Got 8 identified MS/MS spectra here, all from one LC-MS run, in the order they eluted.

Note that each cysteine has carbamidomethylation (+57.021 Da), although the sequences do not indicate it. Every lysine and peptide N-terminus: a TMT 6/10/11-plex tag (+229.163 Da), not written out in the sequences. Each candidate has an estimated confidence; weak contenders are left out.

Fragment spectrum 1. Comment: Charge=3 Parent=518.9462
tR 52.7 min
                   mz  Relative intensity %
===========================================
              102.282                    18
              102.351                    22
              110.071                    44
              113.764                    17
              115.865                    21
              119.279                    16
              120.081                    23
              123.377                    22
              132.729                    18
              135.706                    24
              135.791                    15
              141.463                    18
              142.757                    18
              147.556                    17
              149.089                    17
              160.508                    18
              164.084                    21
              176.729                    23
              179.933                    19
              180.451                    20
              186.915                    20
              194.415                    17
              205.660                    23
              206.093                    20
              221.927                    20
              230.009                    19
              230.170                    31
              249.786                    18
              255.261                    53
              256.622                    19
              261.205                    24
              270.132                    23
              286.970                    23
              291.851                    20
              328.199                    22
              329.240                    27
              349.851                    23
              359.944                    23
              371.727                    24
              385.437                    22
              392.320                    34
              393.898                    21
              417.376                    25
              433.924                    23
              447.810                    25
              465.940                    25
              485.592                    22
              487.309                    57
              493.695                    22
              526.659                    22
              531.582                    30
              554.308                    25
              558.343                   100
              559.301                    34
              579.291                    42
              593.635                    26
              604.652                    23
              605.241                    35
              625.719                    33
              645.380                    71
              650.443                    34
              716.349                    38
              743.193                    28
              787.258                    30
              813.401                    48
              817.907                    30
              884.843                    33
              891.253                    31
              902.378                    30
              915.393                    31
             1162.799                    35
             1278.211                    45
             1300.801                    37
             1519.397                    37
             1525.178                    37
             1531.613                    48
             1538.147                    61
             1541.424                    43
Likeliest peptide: VSAASPPHSPGYR
Confidence in the match: 99%
Molecular formula: C66[13C]4H108N19[15N]O20; Calculated mass: 1553.8153 Da; Error: +0.9 ppm; Protein's organism: Mytilus galloprovincialis; Neutral mass: 1553.817 Da
Peak labels: y5 at 579.291; y6 at 716.349; y7 at 813.401; b1 at 329.240; b3 at 487.309; b4 at 558.343; b5 at 645.380; imm H at 110.071; whole tag at 230.170

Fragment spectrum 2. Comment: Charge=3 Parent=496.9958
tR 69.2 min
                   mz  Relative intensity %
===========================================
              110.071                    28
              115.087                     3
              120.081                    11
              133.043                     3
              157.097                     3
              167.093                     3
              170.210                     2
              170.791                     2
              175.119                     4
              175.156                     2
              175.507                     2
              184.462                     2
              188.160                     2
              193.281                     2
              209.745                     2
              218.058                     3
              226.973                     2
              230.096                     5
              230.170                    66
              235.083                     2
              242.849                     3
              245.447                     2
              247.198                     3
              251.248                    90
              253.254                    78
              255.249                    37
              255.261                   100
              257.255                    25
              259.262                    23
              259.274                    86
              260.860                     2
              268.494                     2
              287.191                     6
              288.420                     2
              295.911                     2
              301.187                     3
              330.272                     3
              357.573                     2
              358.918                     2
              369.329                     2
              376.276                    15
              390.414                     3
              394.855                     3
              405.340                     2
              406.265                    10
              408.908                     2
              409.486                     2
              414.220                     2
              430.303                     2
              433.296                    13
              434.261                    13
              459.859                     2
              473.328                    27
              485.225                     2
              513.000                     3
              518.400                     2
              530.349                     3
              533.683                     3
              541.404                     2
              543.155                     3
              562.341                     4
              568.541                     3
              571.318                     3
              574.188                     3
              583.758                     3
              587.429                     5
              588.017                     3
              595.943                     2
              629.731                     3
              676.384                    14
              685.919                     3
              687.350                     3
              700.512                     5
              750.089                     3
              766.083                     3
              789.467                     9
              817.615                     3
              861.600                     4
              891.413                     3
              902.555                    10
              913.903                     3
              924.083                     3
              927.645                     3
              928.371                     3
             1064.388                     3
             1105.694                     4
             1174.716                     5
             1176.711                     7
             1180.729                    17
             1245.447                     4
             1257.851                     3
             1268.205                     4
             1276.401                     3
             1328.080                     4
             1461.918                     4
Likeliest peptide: KLINEGK
Confidence in the match: 90%
Molecular formula: C59[13C]12H124N13[15N]3O17; Calculated mass: 1487.9644 Da; Error: +0.8 ppm; Neutral mass: 1487.966 Da
Peak labels: y1 at 376.276; y2 at 433.296; y3 at 562.341; y4 at 676.384; y5 at 789.467; y6 at 902.555; b1 at 587.429; b2 at 700.512; b4 at 927.645; whole tag at 230.170

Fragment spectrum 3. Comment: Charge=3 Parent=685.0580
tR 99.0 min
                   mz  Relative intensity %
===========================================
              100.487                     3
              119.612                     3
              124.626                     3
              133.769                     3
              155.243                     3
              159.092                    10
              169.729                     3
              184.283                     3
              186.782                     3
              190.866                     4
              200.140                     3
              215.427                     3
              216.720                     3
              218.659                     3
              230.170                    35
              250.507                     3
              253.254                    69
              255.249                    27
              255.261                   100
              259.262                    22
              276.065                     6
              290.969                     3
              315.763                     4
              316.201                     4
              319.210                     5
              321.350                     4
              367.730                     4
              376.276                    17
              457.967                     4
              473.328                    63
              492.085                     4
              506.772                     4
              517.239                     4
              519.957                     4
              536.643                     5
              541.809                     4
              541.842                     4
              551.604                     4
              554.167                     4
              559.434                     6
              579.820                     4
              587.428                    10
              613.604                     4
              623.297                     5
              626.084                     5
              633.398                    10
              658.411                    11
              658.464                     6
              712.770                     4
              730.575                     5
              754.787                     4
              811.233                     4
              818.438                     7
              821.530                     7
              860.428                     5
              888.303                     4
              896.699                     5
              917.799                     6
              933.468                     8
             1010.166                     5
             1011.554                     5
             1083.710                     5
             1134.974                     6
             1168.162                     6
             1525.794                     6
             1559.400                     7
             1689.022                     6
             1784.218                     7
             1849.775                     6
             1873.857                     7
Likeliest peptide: KAYWIDCGQPK
Confidence in the match: 99%
Molecular formula: C86[13C]12H152N19[15N]3O23S; Calculated mass: 2052.1435 Da; Error: +4.2 ppm; Neutral mass: 2052.152 Da
Peak labels: y1 at 376.276; y2 at 473.328; y4 at 658.411; y5 at 818.438; y6 at 933.468; b1 at 587.428; b2 at 658.464; b3 at 821.530; a1 at 559.434; imm W at 159.092; whole tag at 230.170

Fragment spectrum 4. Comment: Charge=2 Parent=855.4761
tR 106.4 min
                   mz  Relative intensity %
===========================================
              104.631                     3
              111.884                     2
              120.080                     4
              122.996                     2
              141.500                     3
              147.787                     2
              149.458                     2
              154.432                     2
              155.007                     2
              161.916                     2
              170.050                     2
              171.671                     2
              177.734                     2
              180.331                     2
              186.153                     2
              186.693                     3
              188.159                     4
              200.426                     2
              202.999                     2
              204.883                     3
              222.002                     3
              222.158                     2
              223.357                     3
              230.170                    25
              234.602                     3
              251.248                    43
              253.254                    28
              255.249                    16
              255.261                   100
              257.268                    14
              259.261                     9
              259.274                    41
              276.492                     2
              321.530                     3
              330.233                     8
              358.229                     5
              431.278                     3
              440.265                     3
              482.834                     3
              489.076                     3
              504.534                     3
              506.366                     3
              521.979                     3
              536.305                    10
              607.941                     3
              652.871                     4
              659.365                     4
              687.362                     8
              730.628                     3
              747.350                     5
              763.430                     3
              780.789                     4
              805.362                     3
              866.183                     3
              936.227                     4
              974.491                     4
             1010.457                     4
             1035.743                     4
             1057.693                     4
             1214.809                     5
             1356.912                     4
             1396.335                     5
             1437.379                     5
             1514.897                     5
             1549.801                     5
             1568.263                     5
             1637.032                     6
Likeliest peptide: QTNNFLQVCK
Confidence in the match: 90%
Molecular formula: C69[13C]8H126N18[15N]2O21S; Calculated mass: 1708.9336 Da; Error: +2.4 ppm; Protein's organism: Mytilus galloprovincialis; Neutral mass: 1708.938 Da
Peak labels: y2 at 536.305; y4 at 763.430; b1 at 358.229; b4 at 687.362; a1 at 330.233; a2 at 431.278; a4 at 659.365; imm F at 120.080; whole tag at 230.170

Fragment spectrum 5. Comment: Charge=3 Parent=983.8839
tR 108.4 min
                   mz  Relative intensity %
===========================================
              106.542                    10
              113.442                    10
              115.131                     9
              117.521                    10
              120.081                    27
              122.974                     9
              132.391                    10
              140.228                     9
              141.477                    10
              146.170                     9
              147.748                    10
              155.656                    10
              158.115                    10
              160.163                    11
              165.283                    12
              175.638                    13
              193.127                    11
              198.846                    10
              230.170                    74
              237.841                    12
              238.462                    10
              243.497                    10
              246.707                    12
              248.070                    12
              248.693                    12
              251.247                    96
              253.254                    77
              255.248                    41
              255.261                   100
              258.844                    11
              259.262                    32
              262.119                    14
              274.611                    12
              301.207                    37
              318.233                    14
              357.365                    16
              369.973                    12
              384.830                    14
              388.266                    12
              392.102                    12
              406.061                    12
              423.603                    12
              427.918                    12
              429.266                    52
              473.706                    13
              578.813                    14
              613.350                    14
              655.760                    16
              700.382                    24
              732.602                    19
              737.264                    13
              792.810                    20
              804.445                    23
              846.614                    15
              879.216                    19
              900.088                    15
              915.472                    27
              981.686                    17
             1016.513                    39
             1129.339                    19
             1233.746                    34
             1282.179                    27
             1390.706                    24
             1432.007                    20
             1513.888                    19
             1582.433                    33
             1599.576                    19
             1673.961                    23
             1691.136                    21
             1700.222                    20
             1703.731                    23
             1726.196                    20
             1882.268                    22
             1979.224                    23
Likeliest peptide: AQPSSQSTIFGGAPSANASDLKK
Confidence in the match: 90%
Molecular formula: C120[13C]12H216N31[15N]3O41; Calculated mass: 2948.6176 Da; Error: +4.2 ppm; Protein's organism: Mytilus galloprovincialis; Neutral mass: 2948.630 Da
Peak labels: y3 at 846.614; y7 at 1233.746; y13 at 1673.961; b1 at 301.207; b2 at 429.266; b4 at 613.350; b5 at 700.382; b7 at 915.472; b8 at 1016.513; b12 at 1390.706; internal-FGG at 262.119; imm F at 120.081; whole tag at 230.170

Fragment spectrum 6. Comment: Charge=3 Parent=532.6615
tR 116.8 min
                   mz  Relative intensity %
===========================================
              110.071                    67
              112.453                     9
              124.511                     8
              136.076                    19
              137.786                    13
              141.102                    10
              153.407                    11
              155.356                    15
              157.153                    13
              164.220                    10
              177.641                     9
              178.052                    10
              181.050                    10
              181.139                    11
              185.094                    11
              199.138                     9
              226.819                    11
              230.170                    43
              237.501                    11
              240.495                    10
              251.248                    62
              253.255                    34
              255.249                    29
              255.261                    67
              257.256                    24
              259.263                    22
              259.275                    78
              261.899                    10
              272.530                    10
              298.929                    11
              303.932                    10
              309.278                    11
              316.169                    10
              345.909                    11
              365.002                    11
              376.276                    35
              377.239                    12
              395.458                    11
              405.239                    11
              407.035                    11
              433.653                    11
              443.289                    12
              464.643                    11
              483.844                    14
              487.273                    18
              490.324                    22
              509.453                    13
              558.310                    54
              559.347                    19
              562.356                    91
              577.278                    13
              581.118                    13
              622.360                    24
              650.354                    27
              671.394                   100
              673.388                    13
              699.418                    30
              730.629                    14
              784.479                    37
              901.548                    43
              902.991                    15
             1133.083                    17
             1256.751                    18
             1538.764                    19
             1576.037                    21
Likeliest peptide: QEALIIHWK
Confidence in the match: 99%
Molecular formula: C70[13C]8H124N16[15N]2O17; Calculated mass: 1594.9601 Da; Error: +1.6 ppm; Protein's organism: Mytilus galloprovincialis; Neutral mass: 1594.963 Da
Peak labels: y1 at 376.276; y2 at 562.356; y3 at 699.418; b2 at 487.273; b3 at 558.310; b4 at 671.394; b5 at 784.479; imm H at 110.071; whole tag at 230.170

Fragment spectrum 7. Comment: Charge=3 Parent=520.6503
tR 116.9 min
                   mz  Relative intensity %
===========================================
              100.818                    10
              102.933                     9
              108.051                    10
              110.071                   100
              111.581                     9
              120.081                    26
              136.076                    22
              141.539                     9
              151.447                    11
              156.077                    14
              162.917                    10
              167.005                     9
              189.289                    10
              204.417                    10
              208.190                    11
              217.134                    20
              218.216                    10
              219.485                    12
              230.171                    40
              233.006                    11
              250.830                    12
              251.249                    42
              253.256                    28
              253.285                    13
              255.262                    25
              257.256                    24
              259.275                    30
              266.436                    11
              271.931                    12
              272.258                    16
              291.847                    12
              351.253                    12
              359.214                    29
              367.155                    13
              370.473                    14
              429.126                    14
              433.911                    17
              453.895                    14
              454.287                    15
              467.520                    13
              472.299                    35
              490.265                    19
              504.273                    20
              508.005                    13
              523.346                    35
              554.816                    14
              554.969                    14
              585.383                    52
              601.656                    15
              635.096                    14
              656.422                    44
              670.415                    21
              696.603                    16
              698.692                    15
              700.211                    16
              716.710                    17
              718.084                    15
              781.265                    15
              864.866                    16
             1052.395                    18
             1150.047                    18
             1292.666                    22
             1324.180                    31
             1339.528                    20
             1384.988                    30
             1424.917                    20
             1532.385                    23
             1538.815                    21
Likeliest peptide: EIIAHPFFK
Confidence in the match: 98%
Molecular formula: C71[13C]8H120N14[15N]2O16; Calculated mass: 1558.9277 Da; Error: +0.9 ppm; Protein's organism: Mytilus galloprovincialis; Neutral mass: 1558.929 Da
Peak labels: y2 at 523.346; y3 at 670.415; b1 at 359.214; b2 at 472.299; b3 at 585.383; b4 at 656.422; b2-H2O at 454.287; imm H at 110.071; imm F at 120.081; whole tag at 230.171

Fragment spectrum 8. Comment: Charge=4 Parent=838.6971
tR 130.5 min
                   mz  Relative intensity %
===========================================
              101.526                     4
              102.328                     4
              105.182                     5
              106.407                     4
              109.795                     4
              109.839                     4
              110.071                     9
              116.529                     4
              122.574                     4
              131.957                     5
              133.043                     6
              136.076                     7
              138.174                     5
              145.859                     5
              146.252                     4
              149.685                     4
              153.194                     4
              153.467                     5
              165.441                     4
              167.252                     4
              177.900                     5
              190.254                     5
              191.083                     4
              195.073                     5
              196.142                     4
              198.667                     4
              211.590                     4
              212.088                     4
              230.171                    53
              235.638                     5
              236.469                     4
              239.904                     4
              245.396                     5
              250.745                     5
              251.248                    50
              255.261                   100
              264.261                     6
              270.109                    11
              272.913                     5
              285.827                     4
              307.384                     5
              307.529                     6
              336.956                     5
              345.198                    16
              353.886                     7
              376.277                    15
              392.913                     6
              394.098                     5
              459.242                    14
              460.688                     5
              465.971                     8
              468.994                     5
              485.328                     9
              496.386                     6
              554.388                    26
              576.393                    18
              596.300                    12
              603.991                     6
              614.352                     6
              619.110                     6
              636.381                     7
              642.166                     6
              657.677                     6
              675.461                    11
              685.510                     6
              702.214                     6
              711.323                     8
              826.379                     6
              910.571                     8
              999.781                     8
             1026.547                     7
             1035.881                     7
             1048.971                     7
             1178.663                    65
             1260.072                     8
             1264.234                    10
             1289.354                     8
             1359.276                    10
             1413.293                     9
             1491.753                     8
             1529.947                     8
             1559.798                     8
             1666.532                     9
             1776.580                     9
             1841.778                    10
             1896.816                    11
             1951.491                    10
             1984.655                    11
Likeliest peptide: DNHDGTCTVDYLPVKPGDYAVSIK
Confidence in the match: 90%
Molecular formula: C140[13C]12H238N33[15N]3O46S; Calculated mass: 3350.7425 Da; Error: +5.0 ppm; Protein's organism: Mytilus galloprovincialis; Neutral mass: 3350.759 Da
Peak labels: y1 at 376.277; y3 at 576.393; y4 at 675.461; y9 at 1178.663; b1 at 345.198; b2 at 459.242; b3 at 596.300; b4 at 711.323; internal-PGD at 270.109; internal-PVK at 554.388; imm H at 110.071; imm C(cam) at 133.043; imm Y at 136.076; whole tag at 230.171

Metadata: The sample originates from Mytilus galloprovincialis. Proteins were cut into peptides with trypsin. Acquired on LTQ Orbitrap Elite.